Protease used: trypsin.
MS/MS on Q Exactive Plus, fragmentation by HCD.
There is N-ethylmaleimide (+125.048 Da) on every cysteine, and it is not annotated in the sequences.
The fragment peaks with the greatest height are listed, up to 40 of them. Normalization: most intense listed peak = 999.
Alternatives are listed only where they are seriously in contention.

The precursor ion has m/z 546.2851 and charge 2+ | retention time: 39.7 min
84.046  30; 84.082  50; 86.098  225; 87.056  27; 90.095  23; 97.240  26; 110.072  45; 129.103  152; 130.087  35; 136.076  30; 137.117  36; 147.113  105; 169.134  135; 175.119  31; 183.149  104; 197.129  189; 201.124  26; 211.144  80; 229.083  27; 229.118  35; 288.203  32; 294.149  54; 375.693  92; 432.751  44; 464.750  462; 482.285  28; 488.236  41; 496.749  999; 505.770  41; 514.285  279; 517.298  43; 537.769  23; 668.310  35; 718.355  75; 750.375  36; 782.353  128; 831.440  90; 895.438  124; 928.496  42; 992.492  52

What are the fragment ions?
147.113  y_1 +K
294.149  y_2 +M[Oxidation]
668.310  y_5 +NM[Oxidation]L
782.353  y_6 +N
895.438  y_7 +L
992.492  y_8 +P
496.749  y_8^2
197.129  b_2 +VP
129.103  y_1-H2O
130.087  y_1-NH3
718.355  y_6-CH4SO
831.440  y_7-CH4SO
928.496  y_8-CH4SO
464.750  y_8-CH4SO^2
488.236  y_8-NH3^2
169.134  a_2
514.285  parent-CH4SO^2
537.769  parent-NH3^2
183.149  internal-PL-CO
211.144  internal-PL
84.082  K-NH3 immonium
86.098  L/I immonium
87.056  N immonium

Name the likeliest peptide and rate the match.
VPLNNM[Oxidation]LM[Oxidation]K
Conf.: almost certain
Lower-ranked matches: none close

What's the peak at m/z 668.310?
You are looking at y_5 at m/z 668.310, which corresponds to the last 5 residues (NMLMK), charge 1+.

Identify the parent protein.
Acyl-coenzyme A oxidase 1 (Acox1, Q7KML2), residues 260 to 268.